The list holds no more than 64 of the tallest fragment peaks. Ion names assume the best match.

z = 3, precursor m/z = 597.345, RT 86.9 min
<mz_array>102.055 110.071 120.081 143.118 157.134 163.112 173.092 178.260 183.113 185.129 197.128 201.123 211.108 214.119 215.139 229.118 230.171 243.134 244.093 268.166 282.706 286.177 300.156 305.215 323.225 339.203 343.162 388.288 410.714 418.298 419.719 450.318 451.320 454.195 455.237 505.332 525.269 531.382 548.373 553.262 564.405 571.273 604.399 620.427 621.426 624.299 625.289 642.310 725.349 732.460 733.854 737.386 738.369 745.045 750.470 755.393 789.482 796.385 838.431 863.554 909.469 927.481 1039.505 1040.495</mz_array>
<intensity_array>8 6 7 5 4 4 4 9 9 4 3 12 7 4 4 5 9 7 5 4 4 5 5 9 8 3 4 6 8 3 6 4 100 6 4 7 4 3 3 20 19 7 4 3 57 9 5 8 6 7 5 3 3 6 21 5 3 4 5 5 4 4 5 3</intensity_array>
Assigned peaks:
* 451.320 = y(1)
* 564.405 = y(2)
* 282.706 = y(2)(2+)
* 621.426 = y(3)
* 750.470 = y(4)
* 863.554 = y(5)
* 229.118 = b(2)
* 571.273 = b(5)
* 642.310 = b(6)
* 755.393 = b(7)
* 927.481 = b(9)
* 604.399 = y(3)-17
* 732.460 = y(4)-18
* 211.108 = b(2)-18
* 454.195 = b(4)-18
* 553.262 = b(5)-18
* 624.299 = b(6)-18
* 625.289 = b(6)-17
* 737.386 = b(7)-18
* 738.369 = b(7)-17
* 838.431 = b(8)-18
* 909.469 = b(9)-18
* 102.055 = a(1)
* 201.123 = a(2)
* 157.134 = int(AI-28)
* 173.092 = int(TA)
* 185.129 = int(AI)
* 197.128 = int(IT-18)
* 214.119 = int(NV)
* 215.139 = int(IT)
* 243.134 = int(LE)
* 244.093 = int(EN)
* 268.166 = int(AIT-18)
* 286.177 = int(AIT)
* 300.156 = int(LEG)
* 343.162 = int(VEN)
* 305.215 = cleaved tag
Candidates, best first:
- EVENVAITALEGLK[+304.2071] - confident, 99%
Modified residues: a TMTpro tag on K14
Chemical formula: C73[13C]7H137N17[15N]2O26
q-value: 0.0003
Observed mass: 1789.013 Da

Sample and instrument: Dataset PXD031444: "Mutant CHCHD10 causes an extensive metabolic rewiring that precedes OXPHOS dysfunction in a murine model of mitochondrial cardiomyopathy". Source species: Mus musculus. The sample: material: heart. The sample was digested using trypsin. Note that the data were acquired on Orbitrap Fusion Lumos with HCD fragmentation.